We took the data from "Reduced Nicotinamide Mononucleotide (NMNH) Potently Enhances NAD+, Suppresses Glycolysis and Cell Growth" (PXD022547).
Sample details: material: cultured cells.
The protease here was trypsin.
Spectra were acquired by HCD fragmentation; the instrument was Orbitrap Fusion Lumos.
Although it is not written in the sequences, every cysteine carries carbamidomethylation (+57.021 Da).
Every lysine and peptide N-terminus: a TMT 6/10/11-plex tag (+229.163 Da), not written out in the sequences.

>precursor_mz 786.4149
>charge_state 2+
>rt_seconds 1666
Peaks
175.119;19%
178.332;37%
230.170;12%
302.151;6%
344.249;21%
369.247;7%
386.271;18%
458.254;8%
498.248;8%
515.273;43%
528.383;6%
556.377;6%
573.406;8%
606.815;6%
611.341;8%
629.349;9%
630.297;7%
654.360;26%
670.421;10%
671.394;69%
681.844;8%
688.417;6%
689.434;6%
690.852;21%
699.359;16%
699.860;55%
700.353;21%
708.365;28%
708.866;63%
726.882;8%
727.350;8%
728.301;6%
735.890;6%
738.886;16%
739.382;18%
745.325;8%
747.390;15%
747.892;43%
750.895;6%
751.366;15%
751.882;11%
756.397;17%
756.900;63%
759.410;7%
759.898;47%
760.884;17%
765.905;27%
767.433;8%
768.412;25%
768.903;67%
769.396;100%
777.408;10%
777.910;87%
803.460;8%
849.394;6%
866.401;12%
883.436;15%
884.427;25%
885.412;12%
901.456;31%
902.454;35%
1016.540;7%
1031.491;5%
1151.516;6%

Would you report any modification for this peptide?
The answer is no.

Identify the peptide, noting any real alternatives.
RGLDDDRGPWR (0.99)

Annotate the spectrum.
y1 175.119; cleaved tag 230.170; b1 386.271; y3 458.254; y4-NH3 498.248; y4 515.273; a3 528.383; b3 556.377; b10-NH3²⁺ 690.852; b10²⁺ 699.359; b5-H2O 768.412; b5-NH3 769.396; parent-H2O²⁺ 777.408; b6-NH3 884.427; b6 901.456; b6 isotope 902.454